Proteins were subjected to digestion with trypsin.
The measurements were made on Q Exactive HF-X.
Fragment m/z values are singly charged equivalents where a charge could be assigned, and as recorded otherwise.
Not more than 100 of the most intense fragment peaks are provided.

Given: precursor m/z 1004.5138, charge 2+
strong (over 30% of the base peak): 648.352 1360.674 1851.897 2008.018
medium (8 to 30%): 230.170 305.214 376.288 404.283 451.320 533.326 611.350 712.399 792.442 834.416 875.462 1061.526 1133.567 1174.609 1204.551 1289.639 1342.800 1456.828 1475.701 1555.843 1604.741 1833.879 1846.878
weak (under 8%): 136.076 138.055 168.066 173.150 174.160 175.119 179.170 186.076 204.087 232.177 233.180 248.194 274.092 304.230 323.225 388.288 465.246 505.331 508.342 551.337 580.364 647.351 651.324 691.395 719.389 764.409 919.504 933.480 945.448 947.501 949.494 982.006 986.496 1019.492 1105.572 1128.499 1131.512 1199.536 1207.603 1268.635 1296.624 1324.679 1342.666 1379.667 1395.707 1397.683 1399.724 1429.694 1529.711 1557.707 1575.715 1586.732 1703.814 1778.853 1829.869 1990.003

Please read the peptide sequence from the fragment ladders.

The precursor sits at m/z 1004.5138 with charge 2+, so the neutral mass is 2007.013 Da.

From the C-terminus, the y series, with water plus one proton (19.018) as its origin:
y1 451.320: +432.302 = K(+304.21)
y2 611.350: +160.030 = C(+57.02)
y3 712.399: +101.049 = T
y4 875.462: +163.063 = Y
y? 1061.526: +186.064 = tentatively W, or A + D, or E + G, order unknown
y? 1174.609: +113.083 = L/I
y? 1289.639: +115.030 = D
y? 1360.674: +71.035 = A
y? 1475.701: +115.027 = perhaps D
y? 1604.741: +129.040 = E
The last y ion falls 403.28 short of MH+, which corresponds to V with the terminal +304.21

b-ion series, N-terminus onward, starting at 1.007 (a proton):
b1 404.283: +403.276 = V with the terminal +304.21
b2 533.326: +129.043 = E
b3 648.352: +115.026 = perhaps D
b4 719.389: +71.037 = A
b5 834.416: +115.027 = D
b6 947.501: +113.085 = L/I
b? 1133.567: +186.066 = tentatively W, or A + D, or E + G, order unknown
b? 1296.624: +163.057 = Y
b? 1397.683: +101.059 = T
b? 1557.707: +160.024 = C(+57.02)
Remainder from the last b ion to MH+ minus water: 432.30 = K(+304.21)

Putting the steps together: [TMTpro]-VE[115.026]ADL[186.066]YTC[Carbamidomethyl]K[TMTpro]. This is not a full sequence. Each L may be isoleucine.

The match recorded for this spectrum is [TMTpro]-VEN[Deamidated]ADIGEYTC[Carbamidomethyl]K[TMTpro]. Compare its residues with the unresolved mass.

- N[Deamidated]: calculated 115.027, observed 115.026
- GE: calculated 186.064, observed 186.066
Total: 2007.012 Da calculated, 2007.013 Da from the precursor.

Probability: 0.99
Fragment annotation: y1 +K[TMTpro] = 451.320; y2 +C[Carbamidomethyl] = 611.350; y3 +T = 712.399; y4 +Y = 875.462; y6 +GE = 1061.526; y7 +I = 1174.609; y8 +D = 1289.639; y9 +A = 1360.674; y10 +N[Deamidated] = 1475.701; y11 +E = 1604.741; b1 +[TMTpro]-V = 404.283; b2 +E = 533.326; b3 +N[Deamidated] = 648.352; b4 +A = 719.389; b5 +D = 834.416; b6 +I = 947.501; b8 +GE = 1133.567; b9 +Y = 1296.624; b10 +T = 1397.683; b11 +C[Carbamidomethyl] = 1557.707; y9-H2O = 1342.666; y11-H2O = 1586.732; b10-H2O = 1379.667; a1 = 376.288; a2 = 505.331; a4 = 691.395; a6 = 919.504; a8 = 1105.572; a9 = 1268.635; a11 = 1529.711; precursor = 2008.018; Imm-Y = 136.076; tag ion = 305.214